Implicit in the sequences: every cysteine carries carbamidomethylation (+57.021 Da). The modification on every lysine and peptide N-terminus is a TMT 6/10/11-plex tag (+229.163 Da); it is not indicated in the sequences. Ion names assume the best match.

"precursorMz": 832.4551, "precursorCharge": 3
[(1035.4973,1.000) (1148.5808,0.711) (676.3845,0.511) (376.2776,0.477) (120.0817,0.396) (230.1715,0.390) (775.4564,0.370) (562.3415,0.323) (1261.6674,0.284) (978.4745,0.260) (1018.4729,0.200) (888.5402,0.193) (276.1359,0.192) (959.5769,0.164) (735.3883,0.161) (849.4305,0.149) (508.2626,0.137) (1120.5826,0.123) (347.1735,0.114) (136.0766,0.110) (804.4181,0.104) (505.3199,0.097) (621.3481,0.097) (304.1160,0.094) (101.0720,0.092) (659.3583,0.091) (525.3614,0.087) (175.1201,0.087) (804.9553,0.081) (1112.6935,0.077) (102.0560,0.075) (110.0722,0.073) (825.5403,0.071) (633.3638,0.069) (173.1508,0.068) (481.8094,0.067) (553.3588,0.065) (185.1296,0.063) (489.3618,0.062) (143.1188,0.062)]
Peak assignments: 101.07 is imm(Q) | 102.06 is imm(E) | 120.08 is imm(F) | 136.08 is imm(Y) | 185.13 is int(AL) | 230.17 is intact tag | 276.14 is int(FQ) | 347.17 is int(FQA) | 376.28 is y1 | 505.32 is y2 | 508.26 is b2 | 562.34 is y3 | 621.35 is b3 | 659.36 is y4-NH3 | 676.38 is y4 | 735.39 is b4 | 775.46 is y5 | 849.43 is b5 | 888.54 is y6 | 959.58 is y7 | 978.47 is b6 | 1018.47 is b7-NH3 | 1035.50 is b7 | 1120.58 is a8 | 1148.58 is b8 | 1261.67 is b9
Proposed peptide: YDINNEGLLFQALVNGEK
Assignment confidence: 99%
Chemical formula: C107[13C]8H181N25[15N]2O34 | Error: -1.5 ppm | Bonds covered: 15 of 17 | Protein: DUF1488 domain-containing protein (H16_A1365, Q0KBX0) | Taxon: Cupriavidus necator | Residues whose order the peaks leave open: Y1-D2, F10-Q11

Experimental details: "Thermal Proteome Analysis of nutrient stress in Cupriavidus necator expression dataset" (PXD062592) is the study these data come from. organism=Cupriavidus necator H16. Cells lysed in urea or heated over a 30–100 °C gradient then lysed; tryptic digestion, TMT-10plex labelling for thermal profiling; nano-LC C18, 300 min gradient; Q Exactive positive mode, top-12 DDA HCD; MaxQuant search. Sample details: strain: H16; material: cells. The digestion used trypsin. Which instrument? Q Exactive. Fragment peaks have been charge-reduced to 1+ wherever their charge could be determined.